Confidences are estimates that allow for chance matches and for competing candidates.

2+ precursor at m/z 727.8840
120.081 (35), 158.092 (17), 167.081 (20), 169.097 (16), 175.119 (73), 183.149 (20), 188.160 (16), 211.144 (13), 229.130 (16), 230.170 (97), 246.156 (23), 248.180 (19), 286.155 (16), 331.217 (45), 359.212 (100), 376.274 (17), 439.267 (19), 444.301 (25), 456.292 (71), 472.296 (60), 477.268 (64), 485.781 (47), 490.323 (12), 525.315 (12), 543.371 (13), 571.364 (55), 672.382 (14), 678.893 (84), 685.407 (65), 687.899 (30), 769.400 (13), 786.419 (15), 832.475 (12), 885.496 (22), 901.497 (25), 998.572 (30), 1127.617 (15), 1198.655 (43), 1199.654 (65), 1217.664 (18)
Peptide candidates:
#1 (+229.16)-EIVNFS(+79.97)PIAR	99%
Mods: a TMT 6/10/11-plex tag on the N-terminus and phosphorylation on S6
Elemental formula: C60[13C]4H105N15[15N]O20P
Monoisotopic mass: 1453.7533 Da
Intensity explained: 70%
Bond coverage: 8 of 9
Source protein: Mitogen-activated protein kinase 13 (MAPK13, O15264)
Location: 345-354
Neutral mass: 1453.753 Da
Assignments:
| m/z | ion |
|---|---|
| 120.081 | immonium F |
| 158.092 | y1-NH3+ |
| 175.119 | y1+ |
| 183.149 | internal-PI-CO |
| 211.144 | internal-PI |
| 229.130 | y2-NH3+ |
| 230.170 | tag ion |
| 246.156 | y2+ |
| 331.217 | a1+ |
| 359.212 | b1+ |
| 439.267 | y4-NH3+ |
| 444.301 | a2+ |
| 456.292 | y4+ |
| 472.296 | b2+ |
| 525.315 | y5-H3PO4+ |
| 543.371 | a3+ |
| 571.364 | b3+ |
| 672.382 | y6-H3PO4+ |
| 678.893 | parent-H3PO4++ |
| 685.407 | b4+ |
| 786.419 | y7-H3PO4+ |
| 832.475 | b5+ |
| 885.496 | y8-H3PO4+ |
| 901.497 | b6-H3PO4+ |
| 998.572 | y9-H3PO4+ |

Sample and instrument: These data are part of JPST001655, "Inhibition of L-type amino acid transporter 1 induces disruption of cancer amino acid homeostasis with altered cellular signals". Species: Homo sapiens. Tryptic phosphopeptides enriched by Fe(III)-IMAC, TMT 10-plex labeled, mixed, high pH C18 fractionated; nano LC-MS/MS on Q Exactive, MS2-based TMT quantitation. Conditions of this sample: material: biliary tract cancer cells; strain: KKU-213; time: 30 min; extract: Fe(III)-IMAC phosphopeptide enrichment. The proteins were cleaved with trypsin. Measurements were performed with Q Exactive as the instrument.